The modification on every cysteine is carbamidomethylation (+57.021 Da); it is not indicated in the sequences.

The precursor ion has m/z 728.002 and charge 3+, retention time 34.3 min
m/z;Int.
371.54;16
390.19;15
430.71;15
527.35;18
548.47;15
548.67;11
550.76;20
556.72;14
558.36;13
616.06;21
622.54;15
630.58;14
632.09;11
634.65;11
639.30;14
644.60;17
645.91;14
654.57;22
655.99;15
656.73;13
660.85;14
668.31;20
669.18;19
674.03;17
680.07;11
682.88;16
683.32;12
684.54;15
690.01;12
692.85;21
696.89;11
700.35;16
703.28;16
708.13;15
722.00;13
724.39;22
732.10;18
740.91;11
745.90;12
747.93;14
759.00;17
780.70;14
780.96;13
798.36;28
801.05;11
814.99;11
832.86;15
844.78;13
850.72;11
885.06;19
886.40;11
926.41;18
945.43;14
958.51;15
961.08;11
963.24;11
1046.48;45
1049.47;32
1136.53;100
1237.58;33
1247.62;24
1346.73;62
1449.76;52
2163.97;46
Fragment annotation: 668.31 (y5), 1136.53 (y9), 1237.58 (y10 +T), 945.43 (b7), 1046.48 (b8 +T), 722.00 (precursor-H2O 3+)
Shortlist:
1) HEITMWFTPEEISNYER	highly likely
Modifications: none
Molecular formula: C98H140N24O31S
Theoretical neutral mass: 2180.9837 Da
Explained intensity: 18%
Bond coverage: 3 of 16
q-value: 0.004
Observed mass: 2180.984 Da

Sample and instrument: The sample originates from Phytophthora nicotianae. Recorded for this sample: material: zoospore flagella membrane fraction; time: zoospore stage; medium: V8 liquid medium, then 2% water agar for 7 days, zoospores released in water; extract: membrane-enriched (Mem-PER), SDS-PAGE gel band in-gel tryptic digest. The enzyme used for digestion was trypsin. Measured on timsTOF Pro.